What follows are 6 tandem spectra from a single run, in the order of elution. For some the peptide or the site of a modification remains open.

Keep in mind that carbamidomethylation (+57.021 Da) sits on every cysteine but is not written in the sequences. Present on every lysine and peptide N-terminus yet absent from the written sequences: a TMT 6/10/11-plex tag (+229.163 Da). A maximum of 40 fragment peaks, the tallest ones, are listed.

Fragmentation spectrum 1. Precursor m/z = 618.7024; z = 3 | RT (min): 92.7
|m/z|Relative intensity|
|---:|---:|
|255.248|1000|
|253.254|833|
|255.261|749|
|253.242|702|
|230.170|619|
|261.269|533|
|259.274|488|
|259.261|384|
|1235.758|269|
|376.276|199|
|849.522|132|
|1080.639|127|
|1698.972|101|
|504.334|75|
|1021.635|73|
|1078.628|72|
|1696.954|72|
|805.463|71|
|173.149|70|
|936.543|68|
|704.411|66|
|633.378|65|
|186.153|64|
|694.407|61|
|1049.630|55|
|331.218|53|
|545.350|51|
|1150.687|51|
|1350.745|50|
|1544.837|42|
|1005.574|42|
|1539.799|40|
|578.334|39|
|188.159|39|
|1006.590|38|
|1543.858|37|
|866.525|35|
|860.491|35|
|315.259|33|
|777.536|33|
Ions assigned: whole tag 230.170 | y_1 376.276 | y_2 504.334 | y_3 633.378 | y_4 704.411 | y_5 805.463 | b_3 849.522 | b_4 936.543 | y_7 1005.574 | b_5 1049.630 | b_6 1150.687 | b_8 1350.745
Rank 1: FKDSLTAEQK (prob. 90%)
Chemical formula: C75[13C]12H143N16[15N]3O24; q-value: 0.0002; Species: Mytilus galloprovincialis; Measured neutral mass: 1853.085 Da

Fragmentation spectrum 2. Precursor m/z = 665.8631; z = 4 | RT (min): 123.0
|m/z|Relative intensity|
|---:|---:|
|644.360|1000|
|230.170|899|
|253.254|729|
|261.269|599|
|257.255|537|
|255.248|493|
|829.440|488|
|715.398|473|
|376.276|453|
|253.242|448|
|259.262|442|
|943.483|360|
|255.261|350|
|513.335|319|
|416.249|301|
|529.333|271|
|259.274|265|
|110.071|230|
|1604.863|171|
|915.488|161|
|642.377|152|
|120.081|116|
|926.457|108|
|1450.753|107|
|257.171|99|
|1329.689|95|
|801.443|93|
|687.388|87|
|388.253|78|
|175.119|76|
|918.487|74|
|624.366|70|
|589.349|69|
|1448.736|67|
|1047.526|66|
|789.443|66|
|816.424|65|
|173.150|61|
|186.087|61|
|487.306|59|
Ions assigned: immonium H 110.071 | immonium F 120.081 | internal-AN 186.087 | whole tag 230.170 | y_2++ 257.171 | y_1 376.276 | a_1 388.253 | b_1 416.249 | internal-EK 487.306 | y_2 513.335 | b_2 529.333 | y_3-H2O 624.366 | y_3 642.377 | b_3 644.360 | internal-AEKE 687.388 | b_4 715.398 | y_4 789.443 | a_5 801.443 | b_5 829.440 | a_6 915.488 | y_5 918.487 | b_6-NH3 926.457 | b_6 943.483 | y_6 1047.526 | y_9 1604.863
Rank 1: WLDANNLAEKEEFEHK (prob. 99%)
Chemical formula: C112[13C]12H189N26[15N]3O35; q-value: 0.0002; Measured neutral mass: 2659.423 Da

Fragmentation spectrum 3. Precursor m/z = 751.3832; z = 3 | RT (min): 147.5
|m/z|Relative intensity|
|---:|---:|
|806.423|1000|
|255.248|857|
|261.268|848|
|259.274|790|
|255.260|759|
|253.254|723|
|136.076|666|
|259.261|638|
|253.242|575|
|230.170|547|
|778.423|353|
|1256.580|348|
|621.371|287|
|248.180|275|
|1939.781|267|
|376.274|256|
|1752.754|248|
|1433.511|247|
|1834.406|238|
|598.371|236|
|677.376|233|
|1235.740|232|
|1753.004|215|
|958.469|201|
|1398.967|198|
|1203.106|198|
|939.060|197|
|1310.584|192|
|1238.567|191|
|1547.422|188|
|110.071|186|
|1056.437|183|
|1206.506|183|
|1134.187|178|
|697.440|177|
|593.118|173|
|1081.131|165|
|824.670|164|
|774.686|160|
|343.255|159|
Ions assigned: immonium Y 136.076 | whole tag 230.170 | b_1 343.255 | y_1 376.274 | y_4 621.371 | b_4 677.376 | a_5 778.423 | b_5 806.423 | b_9-H2O 1238.567 | b_9 1256.580
Rank 1: LNYGEYGTELMMGSTK (prob. 90%)
Chemical formula: C93[13C]8H160N20[15N]2O31S2; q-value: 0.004; Measured neutral mass: 2251.128 Da

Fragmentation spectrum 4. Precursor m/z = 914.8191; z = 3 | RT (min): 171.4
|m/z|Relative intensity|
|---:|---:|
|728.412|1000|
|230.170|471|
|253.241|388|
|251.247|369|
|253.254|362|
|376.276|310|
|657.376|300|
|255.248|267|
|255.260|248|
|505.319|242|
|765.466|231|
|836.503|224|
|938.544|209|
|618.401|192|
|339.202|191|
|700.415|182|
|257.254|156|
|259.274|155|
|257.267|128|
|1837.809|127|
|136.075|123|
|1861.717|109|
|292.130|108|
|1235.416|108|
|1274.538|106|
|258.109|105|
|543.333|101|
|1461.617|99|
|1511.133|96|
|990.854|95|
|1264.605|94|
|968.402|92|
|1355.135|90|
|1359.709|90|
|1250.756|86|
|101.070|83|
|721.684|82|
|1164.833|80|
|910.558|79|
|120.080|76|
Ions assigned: immonium Q 101.070 | immonium F 120.080 | immonium Y 136.075 | whole tag 230.170 | internal-QE 258.109 | internal-YQ 292.130 | internal-PLQ 339.202 | y_1 376.276 | y_2 505.319 | b_3 543.333 | y_3 618.401 | b_4 657.376 | a_5 700.415 | b_5 728.412 | y_4 765.466 | y_5 836.503 | a_7 910.558 | b_7 938.544 | y_9 1359.709
Rank 1: IEANAPLQESTTMYQAFIEK (prob. 99%)
Chemical formula: C117[13C]8H198N26[15N]2O38S; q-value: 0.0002; Species: Mytilus galloprovincialis; Measured neutral mass: 2741.435 Da

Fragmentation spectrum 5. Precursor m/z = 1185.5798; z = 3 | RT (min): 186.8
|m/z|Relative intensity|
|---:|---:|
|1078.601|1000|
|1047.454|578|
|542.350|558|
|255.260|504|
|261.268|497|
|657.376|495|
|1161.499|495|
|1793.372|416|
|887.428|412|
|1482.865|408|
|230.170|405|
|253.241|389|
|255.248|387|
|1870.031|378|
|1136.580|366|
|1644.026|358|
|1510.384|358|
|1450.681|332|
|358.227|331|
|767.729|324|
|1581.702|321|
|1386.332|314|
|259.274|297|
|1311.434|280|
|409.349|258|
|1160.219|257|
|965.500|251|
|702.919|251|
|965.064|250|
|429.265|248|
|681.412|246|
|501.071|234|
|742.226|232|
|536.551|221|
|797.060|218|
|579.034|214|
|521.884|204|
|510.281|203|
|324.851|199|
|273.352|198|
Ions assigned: whole tag 230.170 | b_1 358.227 | b_2 429.265 | b_3 542.350 | b_4 657.376 | y_4 681.412 | b_6 887.428 | b_7 1047.454 | y_8 1078.601 | b_8 1161.499
Rank 1: QAIDDDCNQTGQMTAALLDWPQATFASK (prob. 90%)
Chemical formula: C147[13C]8H242N38[15N]2O51S2; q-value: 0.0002; Species: Mytilus galloprovincialis; Measured neutral mass: 3553.718 Da

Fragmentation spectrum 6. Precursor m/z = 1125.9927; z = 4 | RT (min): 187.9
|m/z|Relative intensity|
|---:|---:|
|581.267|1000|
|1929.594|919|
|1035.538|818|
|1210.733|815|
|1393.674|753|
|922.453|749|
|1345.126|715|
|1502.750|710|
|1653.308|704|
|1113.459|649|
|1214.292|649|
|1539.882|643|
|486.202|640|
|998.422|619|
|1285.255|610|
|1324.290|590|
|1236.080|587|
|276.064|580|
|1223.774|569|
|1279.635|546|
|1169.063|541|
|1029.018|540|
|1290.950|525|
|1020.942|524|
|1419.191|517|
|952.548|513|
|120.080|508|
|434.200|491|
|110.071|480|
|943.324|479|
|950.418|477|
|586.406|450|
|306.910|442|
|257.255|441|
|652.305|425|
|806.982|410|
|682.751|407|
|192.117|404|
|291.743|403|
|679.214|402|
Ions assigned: immonium H 110.071 | immonium F 120.080 | y_4 434.200 | internal-PLDC 486.202 | y_5 581.267 | y_6 652.305 | b_6 922.453 | b_7 1035.538 | y_10 1113.459
Rank 1: EGVMEFLLMNHPLDCPICDQGGECDLQDQSMAFGSDR (prob. 60%)
Measured neutral mass: 4499.942 Da

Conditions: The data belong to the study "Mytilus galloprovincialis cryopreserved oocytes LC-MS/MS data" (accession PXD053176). Organism(s): Mytilus galloprovincialis. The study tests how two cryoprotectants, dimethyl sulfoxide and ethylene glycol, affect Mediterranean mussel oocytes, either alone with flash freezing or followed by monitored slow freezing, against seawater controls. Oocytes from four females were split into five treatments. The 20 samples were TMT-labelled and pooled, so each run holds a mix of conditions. Conditions of this sample: material: oocytes; multiplexed conditions: seawater control, DMSO 1.5 M, ethylene glycol 1.5 M, each cryoprotectant with flash freezing or monitored slow freezing; fraction: 5. The protease used was trypsin. The measurements were made on LTQ Orbitrap Elite.